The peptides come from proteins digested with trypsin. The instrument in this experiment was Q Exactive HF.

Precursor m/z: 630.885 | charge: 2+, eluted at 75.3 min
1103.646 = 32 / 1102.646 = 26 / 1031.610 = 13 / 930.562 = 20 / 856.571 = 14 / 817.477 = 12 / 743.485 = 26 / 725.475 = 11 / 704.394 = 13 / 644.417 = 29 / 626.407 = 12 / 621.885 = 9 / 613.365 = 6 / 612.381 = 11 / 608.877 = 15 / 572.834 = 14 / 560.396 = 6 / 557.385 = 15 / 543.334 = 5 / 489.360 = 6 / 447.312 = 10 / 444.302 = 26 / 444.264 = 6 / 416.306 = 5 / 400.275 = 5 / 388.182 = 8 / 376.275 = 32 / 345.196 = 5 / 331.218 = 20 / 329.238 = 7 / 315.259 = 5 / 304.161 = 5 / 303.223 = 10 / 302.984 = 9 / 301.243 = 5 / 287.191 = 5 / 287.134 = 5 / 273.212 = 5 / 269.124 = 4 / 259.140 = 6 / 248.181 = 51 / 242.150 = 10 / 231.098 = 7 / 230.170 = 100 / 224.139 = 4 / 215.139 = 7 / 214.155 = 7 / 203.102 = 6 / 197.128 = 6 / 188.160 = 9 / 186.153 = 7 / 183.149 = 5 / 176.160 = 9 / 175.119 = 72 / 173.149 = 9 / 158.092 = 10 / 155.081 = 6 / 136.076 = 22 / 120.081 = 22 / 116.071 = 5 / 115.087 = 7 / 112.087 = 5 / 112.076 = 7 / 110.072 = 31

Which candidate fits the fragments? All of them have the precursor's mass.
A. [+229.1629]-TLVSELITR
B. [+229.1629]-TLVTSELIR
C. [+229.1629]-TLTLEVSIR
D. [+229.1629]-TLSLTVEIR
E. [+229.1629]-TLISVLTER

E, i.e. [+229.1629]-TLISVLTER. Tally of matched b and y ions: 5 for A, 6 for B, 5 for C, 6 for D and 11 for E.

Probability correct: 99%
Labelled peaks: cleaved tag = 230.170; y1 = 175.119; b4 = 644.417; b5 = 743.485; b2 = 444.302; b1 = 331.218; y8 = 930.562; b3 = 557.385; b6 = 856.571; y6 = 704.394; y7 = 817.477; b4-H2O = 626.407; b5-H2O = 725.475; a1 = 303.223; y1-NH3 = 158.092; precursor-H2O²⁺ = 621.885; y3-NH3 = 388.182; y2 = 304.161; imm R-NH3 = 112.087; a2 = 416.306; y2-NH3 = 287.134